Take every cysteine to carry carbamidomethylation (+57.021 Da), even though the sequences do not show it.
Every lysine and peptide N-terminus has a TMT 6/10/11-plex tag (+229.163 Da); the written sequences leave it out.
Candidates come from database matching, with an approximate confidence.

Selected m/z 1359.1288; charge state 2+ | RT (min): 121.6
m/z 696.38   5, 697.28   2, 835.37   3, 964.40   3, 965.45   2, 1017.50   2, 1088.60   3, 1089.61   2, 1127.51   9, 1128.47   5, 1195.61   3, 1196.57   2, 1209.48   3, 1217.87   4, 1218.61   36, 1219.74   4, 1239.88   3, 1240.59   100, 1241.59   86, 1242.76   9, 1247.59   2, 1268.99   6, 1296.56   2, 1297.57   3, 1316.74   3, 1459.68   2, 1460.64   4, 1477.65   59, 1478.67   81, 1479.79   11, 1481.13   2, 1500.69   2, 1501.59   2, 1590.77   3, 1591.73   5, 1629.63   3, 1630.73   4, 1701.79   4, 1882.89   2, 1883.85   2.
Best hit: DGSCSVEYIPYEAGTYSLNVTY
Confidence: very likely, 90%
Intensity explained: 62% | Backbone bonds with an ion: 8 of 21 | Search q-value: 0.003 | Source protein: Filamin-A (FLNA, P21333) | Precursor neutral mass: 2716.243 Da | Termini: one end was not made by the enzyme | Order taken from the database: D1-V6, P10-Y11, G14-Y16, S17-Y22
Explained peaks: 696.38 is y6; 697.28 is y6 13C; 835.37 is b6; 964.40 is b7; 965.45 is b7 13C; 1017.50 is y9; 1088.60 is y10; 1089.61 is y10 13C; 1127.51 is b8; 1128.47 is b8 13C; 1240.59 is b9; 1241.59 is b9 13C; 1459.68 is y13-H2O; 1460.64 is y13-NH3; 1477.65 is y13; 1500.69 is b11; 1501.59 is b11 13C; 1590.77 is y14; 1629.63 is b12; 1882.89 is y16; 1883.85 is y16 13C

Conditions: The sample under study is from Homo sapiens. Sample conditions: fraction: 17. Enzyme used for proteolysis: trypsin. Which instrument and fragmentation? Orbitrap Fusion Lumos and CID. Expect fragment mass errors of up to 0.5 m/z.